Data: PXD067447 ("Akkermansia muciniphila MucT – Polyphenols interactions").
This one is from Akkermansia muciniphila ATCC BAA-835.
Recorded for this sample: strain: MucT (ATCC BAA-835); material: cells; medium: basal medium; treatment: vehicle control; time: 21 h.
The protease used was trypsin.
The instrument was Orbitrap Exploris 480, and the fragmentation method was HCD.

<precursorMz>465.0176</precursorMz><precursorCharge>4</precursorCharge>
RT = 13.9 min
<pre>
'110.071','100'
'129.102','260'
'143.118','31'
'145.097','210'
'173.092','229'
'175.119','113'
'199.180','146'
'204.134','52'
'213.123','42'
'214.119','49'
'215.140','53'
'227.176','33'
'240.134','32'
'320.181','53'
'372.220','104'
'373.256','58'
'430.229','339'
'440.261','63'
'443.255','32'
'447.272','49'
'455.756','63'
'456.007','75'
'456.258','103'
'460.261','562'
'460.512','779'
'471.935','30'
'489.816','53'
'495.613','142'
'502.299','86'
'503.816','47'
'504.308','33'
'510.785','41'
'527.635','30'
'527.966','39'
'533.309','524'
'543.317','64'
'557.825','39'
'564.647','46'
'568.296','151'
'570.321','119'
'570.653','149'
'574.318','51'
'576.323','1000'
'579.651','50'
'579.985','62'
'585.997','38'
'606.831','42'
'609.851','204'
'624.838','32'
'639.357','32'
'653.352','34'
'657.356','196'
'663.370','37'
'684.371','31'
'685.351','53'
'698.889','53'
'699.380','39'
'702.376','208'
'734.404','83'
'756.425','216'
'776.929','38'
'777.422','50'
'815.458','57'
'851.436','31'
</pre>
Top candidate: RVVRPTPSIPDHEVVR
Confidence: 0.90
Runners-up: none
Modifications: none | Bond coverage: 6 of 15 | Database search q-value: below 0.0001 | From protein: Serine/threonine protein kinase (Amuc_0078, B2ULD4) | Protein positions: 13-28
Matched peaks: 110.071 (imm H), 175.119 (y1), 320.181 (y5++), 373.256 (y3), 447.272 (b8++), 460.512 (precursor-H2O++++), 502.299 (y4), 503.816 (b9++), 609.851 (b11++), 639.357 (y5), 851.436 (y7)